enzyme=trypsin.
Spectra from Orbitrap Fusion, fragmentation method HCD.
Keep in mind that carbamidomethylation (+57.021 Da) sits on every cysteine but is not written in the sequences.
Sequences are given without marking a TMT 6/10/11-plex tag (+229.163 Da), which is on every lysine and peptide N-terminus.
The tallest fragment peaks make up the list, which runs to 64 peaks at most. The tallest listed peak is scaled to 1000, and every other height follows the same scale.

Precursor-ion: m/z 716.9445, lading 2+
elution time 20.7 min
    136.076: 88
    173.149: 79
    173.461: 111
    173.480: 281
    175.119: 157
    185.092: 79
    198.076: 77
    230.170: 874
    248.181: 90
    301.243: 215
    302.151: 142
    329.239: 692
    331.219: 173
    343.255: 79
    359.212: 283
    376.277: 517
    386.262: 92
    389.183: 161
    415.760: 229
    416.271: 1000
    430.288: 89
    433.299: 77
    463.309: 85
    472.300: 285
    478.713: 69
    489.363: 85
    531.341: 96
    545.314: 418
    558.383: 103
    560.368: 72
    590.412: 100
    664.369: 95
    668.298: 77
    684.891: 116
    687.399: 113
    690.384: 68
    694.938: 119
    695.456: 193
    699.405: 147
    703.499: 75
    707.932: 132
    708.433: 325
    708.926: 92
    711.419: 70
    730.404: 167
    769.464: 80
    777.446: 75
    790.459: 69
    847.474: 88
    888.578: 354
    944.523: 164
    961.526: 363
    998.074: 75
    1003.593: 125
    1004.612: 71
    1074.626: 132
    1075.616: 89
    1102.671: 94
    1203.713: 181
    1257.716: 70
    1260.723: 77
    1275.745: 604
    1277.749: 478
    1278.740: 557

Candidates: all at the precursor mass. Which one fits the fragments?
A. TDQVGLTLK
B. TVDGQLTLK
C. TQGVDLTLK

(B)
The counts of b and y ions that match are 9 for A, 12 for B and 8 for C.

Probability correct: 99%
Peak identities: 376.277 (y_1+), 489.363 (y_2+), 590.412 (y_3+), 703.499 (y_4+), 888.578 (y_6+), 1003.593 (y_7+), 1102.671 (y_8+), 331.219 (b_1+), 430.288 (b_2+), 545.314 (b_3+), 730.404 (b_5+), 944.523 (b_7+), 707.932 (parent-H2O++), 708.433 (parent-NH3++), 230.170 (intact tag)